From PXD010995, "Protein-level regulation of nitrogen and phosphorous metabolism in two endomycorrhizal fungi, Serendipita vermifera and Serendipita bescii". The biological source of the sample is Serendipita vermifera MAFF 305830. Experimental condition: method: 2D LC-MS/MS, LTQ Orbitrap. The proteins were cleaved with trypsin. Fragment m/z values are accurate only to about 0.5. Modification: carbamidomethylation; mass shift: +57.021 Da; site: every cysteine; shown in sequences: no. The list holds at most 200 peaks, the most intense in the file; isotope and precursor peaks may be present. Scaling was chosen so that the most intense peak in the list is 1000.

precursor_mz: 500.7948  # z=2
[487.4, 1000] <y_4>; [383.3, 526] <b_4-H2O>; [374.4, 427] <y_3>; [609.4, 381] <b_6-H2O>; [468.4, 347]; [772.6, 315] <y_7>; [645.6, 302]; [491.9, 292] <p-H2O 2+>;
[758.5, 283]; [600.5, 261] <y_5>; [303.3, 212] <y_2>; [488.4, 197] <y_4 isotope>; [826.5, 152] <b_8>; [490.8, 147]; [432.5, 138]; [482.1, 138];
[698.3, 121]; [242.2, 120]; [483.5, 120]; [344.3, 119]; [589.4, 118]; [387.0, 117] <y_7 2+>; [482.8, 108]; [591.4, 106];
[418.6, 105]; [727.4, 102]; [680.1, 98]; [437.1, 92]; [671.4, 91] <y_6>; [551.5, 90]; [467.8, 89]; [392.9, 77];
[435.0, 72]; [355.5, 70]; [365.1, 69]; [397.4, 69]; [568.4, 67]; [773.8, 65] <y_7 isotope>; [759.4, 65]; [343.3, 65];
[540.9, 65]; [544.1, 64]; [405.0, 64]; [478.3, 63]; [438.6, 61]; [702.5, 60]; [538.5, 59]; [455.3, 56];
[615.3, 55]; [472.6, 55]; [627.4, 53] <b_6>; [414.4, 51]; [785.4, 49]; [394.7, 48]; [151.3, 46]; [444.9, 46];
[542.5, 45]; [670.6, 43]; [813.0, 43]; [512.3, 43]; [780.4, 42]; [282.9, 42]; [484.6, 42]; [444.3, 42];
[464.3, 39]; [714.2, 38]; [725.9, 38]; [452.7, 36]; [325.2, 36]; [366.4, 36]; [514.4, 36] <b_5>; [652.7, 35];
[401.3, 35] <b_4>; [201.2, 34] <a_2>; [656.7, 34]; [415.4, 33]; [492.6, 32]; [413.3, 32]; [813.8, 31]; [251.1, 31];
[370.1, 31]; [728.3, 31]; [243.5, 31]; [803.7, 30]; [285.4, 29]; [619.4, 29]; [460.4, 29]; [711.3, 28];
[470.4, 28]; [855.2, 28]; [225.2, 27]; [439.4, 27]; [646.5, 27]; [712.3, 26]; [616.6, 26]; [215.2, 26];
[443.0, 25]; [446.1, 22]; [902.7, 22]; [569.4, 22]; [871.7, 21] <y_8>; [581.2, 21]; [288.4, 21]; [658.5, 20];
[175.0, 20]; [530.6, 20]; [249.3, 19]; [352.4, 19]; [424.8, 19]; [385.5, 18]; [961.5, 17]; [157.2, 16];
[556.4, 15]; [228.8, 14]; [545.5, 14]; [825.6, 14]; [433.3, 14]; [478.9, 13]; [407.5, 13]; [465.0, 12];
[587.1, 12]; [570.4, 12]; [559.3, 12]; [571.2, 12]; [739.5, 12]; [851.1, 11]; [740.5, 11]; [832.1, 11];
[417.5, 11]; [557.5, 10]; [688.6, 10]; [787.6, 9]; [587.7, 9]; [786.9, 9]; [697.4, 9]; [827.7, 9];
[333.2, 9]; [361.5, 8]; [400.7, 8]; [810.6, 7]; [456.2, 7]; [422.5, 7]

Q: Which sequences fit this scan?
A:
1. EVTAILAQR, confident

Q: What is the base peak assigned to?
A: Ion y_4 is the peak at m/z 487.4: the last 4 residues (LAQR), charge 1+.

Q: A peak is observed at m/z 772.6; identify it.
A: It is y_7 at m/z 772.6: the last 7 residues (TAILAQR), charge 1+.

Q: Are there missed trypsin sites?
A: It has none.

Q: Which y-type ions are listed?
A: y2, y3, y4, y5, y6, y7 and y8.